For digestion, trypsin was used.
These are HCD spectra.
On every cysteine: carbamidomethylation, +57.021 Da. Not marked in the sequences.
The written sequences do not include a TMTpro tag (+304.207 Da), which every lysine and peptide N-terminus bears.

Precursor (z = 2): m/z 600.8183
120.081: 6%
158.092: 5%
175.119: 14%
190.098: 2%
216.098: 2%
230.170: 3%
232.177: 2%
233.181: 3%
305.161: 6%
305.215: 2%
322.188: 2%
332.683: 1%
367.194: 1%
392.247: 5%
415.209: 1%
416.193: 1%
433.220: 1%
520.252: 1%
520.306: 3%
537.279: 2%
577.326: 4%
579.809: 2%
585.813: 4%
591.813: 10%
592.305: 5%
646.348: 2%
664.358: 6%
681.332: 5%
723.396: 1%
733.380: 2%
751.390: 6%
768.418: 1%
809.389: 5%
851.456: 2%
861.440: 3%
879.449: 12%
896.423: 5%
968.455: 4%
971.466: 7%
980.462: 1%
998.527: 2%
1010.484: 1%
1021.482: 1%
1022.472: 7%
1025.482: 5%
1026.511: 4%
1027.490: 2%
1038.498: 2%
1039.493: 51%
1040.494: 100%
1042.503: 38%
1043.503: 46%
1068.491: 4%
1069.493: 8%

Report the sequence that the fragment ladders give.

With a charge of 2+, the precursor at m/z 600.8183 amounts to 1199.622 Da as a neutral molecule.

y series, C-terminal residue first, counted from water plus a proton (19.018):
y1 175.119: +156.101 = R
y2 322.188: +147.069 = F
y4 537.279: +215.091 = a gap (could be N + T, or Q + S, in either order)
y6 681.332: +144.053 = a gap (could be G + S, in either order)
y7 809.389: +128.057 = Q
Whole peptide (MH+) minus the last y ion: 391.24 = S with the terminal +304.21

b ladder, read from the N-terminal end, beginning with a proton (1.007):
b1 392.247: +391.240 = S with the terminal +304.21
b2 520.306: +128.059 = Q
b3 577.326: +57.020 = G
b4 664.358: +87.032 = S
b5 751.390: +87.032 = S
b6 879.449: +128.059 = Q
b7 1026.511: +147.062 = F
Final b -> MH+ less water: 156.11 = R

Answer: the peptide is SQGSSQFR, with calculated mass 1199.622 Da.

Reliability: 99%
Fragment annotation: 175.12 (y1) | 322.19 (y2) | 537.28 (y4) | 681.33 (y6) | 809.39 (y7) | 392.25 (b1) | 520.31 (b2) | 577.33 (b3) | 664.36 (b4) | 751.39 (b5) | 879.45 (b6) | 1026.51 (b7) | 158.09 (y1-NH3) | 305.16 (y2-NH3) | 433.22 (y3-NH3) | 520.25 (y4-NH3) | 646.35 (b4-H2O) | 733.38 (b5-H2O) | 861.44 (b6-H2O) | 723.40 (a5) | 851.46 (a6) | 998.53 (a7) | 591.81 (precursor-H2O^2) | 592.31 (precursor-NH3^2) | 120.08 (imm F) | 305.22 (intact tag)